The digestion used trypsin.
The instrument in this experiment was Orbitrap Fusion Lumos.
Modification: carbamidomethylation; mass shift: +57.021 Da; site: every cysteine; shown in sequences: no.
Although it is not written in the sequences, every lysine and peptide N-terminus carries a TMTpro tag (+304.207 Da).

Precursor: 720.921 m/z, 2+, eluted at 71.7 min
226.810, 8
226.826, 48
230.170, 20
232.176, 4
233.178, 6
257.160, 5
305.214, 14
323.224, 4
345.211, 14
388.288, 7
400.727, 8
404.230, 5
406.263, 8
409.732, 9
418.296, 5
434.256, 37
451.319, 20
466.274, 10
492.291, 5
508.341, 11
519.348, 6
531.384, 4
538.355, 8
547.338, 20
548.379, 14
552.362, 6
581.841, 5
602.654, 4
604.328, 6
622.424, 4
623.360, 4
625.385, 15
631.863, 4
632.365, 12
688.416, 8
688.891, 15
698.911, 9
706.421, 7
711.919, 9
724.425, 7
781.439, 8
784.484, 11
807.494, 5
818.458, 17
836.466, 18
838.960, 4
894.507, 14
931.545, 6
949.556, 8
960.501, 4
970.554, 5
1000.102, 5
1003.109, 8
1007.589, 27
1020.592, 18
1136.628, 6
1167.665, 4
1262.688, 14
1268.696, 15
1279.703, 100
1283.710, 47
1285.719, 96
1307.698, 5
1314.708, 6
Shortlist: {"EISTTIAFVR": 0.99}
Modifications: only the fixed ones
Elemental formula: C59[13C]7H110N14[15N]2O19
Calculated monoisotopic mass: 1439.8309 Da
Intensity explained: 27%
Backbone bonds with an ion: 7 of 9
Stretches of unproven order: S3-T4, V9-R10
Assigned peaks:
- 257.160: y_2-NH3
- 305.214: cleaved tag
- 404.230: y_3-NH3
- 406.263: a_1
- 434.256: b_1
- 492.291: y_4
- 519.348: a_2
- 547.338: b_2
- 688.416: y_6-H2O
- 706.421: y_6
- 711.919: p-H2O^2
- 818.458: b_5-H2O
- 836.466: b_5
- 894.507: y_8
- 931.545: b_6-H2O
- 949.556: b_6
- 1007.589: y_9
- 1020.592: b_7
- 1167.665: b_8